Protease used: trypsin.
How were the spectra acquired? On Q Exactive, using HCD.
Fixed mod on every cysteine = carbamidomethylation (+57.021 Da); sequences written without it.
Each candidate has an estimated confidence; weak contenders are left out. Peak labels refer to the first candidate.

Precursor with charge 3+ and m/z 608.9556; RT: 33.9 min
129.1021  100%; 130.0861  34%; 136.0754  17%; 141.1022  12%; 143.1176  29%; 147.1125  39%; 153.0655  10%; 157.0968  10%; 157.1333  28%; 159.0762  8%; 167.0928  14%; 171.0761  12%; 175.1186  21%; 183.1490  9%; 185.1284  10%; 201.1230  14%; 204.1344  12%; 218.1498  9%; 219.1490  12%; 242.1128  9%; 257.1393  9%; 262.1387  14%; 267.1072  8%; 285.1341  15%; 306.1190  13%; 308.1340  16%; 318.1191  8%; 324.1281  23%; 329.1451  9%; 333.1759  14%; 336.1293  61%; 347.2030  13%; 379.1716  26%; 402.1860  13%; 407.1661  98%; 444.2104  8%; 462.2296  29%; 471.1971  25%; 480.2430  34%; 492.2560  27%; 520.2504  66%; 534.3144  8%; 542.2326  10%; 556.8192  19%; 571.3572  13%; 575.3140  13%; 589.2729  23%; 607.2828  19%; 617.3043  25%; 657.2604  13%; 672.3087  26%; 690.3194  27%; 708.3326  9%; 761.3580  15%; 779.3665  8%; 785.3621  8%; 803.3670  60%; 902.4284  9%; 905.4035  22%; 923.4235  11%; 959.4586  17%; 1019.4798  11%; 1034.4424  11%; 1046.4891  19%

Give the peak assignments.
129.1021: y(1)-18, 407.1661: b(4), 520.2504: b(5), 336.1293: b(3), 803.3670: y(7), 147.1125: y(1), 130.0861: y(1)-17, 480.2430: y(4), 462.2296: y(4)-18, 157.1333: internal-AI-28, 690.3194: b(7)-18, 492.2560: a(5), 379.1716: a(4), 617.3043: y(5), 471.1971: internal-GEHF, 589.2729: b(6)-18, 324.1281: internal-GEH, 905.4035: b(10)-18, 1046.4891: y(10), 607.2828: b(6), 959.4586: y(9), 308.1340: a(3), 285.1341: internal-HF, 761.3580: b(8)-18, 333.1759: y(3), 262.1387: y(2), 201.1230: internal-IS, 167.0928: y(3)^2+, 402.1860: y(7)^2+, 306.1190: internal-GEH-18, 171.0761: a(2), 923.4235: b(10), 157.0968: internal-GV, 185.1284: internal-AI, 257.1393: internal-HF-28, 708.3326: b(7), 902.4284: y(8), 785.3621: y(7)-18, 267.1072: internal-EH, 318.1191: b(3)-18, 159.0762: internal-AS, 779.3665: b(8)

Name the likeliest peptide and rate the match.
1) (pyro)-QSHAISTASGVGEHFADK | 0.99

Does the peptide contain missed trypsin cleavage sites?
Zero.